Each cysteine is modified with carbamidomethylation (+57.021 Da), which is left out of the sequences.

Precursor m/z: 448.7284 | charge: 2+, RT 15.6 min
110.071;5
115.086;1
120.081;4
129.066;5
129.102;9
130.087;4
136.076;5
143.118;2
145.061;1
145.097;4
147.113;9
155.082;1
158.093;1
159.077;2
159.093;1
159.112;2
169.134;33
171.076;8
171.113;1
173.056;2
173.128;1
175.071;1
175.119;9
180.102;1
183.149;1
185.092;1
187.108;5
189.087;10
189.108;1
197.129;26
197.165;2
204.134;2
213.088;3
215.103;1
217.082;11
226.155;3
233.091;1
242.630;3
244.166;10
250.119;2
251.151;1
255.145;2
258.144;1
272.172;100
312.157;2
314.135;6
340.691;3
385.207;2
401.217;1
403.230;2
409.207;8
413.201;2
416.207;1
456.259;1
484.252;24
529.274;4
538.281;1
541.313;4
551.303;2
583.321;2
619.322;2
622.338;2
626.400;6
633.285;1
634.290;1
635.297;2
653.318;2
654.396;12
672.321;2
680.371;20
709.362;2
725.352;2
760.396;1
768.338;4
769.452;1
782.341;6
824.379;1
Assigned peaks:
ion	m/z
y1 +R	175.119
y2 +P	272.172
y4 +PD	484.252
y4^2	242.630
y5 +V	583.321
y6 +P	680.371
y6^2	340.691
b2 +TD	217.082
b3 +P	314.135
b4 +V	413.201
y1-NH3	158.093
y2-NH3	255.145
a2	189.087
a4	385.207
int. PV-CO	169.134
int. DP-CO	185.092
int. PV	197.129
int. DP	213.088
int. DPV	312.157
int. DPVP	409.207
Peptide call: TDPVPDPR
Certainty: 95%
Other contenders: n/a
Modified residues: none | Chemical formula: C38H61N11O14 | Theoretical neutral mass: 895.4399 Da | Precursor error: +2.6 ppm | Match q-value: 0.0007 | Neutral mass: 895.442 Da | Specificity: one end was not made by the enzyme

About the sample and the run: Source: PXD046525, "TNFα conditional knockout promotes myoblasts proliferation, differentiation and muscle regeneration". Species of origin: Mus musculus. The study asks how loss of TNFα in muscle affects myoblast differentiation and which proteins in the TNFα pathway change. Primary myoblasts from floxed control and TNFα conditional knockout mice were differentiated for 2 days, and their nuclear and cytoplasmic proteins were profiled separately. Experimental condition: material: primary myoblasts; genotype: floxed control (Tnf flox); time: 2 days differentiation; extract: cytoplasmic protein fraction. Peptides were produced with trypsin as the protease. The instrument in this experiment was Orbitrap Exploris 480; ions were fragmented by HCD.